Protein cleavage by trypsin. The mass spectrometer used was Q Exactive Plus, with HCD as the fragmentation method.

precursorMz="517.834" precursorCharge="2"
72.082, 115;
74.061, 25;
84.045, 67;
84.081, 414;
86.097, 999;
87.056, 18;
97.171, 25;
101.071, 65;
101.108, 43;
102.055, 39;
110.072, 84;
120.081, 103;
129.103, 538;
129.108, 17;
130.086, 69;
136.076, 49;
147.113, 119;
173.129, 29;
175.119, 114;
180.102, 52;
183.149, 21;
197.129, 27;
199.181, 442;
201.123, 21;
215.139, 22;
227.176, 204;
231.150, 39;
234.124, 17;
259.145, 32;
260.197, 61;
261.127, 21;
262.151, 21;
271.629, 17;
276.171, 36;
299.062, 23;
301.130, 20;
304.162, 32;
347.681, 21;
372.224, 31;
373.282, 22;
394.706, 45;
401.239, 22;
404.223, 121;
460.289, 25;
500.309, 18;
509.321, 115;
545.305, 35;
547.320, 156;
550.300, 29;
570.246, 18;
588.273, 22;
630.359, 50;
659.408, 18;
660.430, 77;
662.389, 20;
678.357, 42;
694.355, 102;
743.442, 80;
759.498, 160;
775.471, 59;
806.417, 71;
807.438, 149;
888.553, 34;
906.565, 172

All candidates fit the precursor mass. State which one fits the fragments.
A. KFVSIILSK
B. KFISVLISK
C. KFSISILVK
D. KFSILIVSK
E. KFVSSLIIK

Selected: E, KFVSSLIIK. The b and y ions that match come to 6 for A, 5 for B, 5 for C, 5 for D and 10 for E.

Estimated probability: 99%
Assignments:
m/z 72.082: imm. V
m/z 84.081: imm. K-NH3
m/z 86.097: imm. L/I
m/z 101.108: a1
m/z 120.081: imm. F
m/z 129.103: y1-H2O
m/z 130.086: y1-NH3
m/z 147.113: y1
m/z 259.145: b2-NH3
m/z 260.197: y2
m/z 276.171: b2
m/z 373.282: y3
m/z 401.239: int SSLI
m/z 509.321: p-NH3++
m/z 660.430: y6
m/z 662.389: b6
m/z 759.498: y7
m/z 775.471: b7
m/z 888.553: b8
m/z 906.565: y8
Likely interfering peptide: LLQQFVER, charge 2, m/z 516.80; its peaks: y1 175.119, b2 227.176, y2 304.162, y4 550.300, b5 630.359, y5 678.357, y6 806.417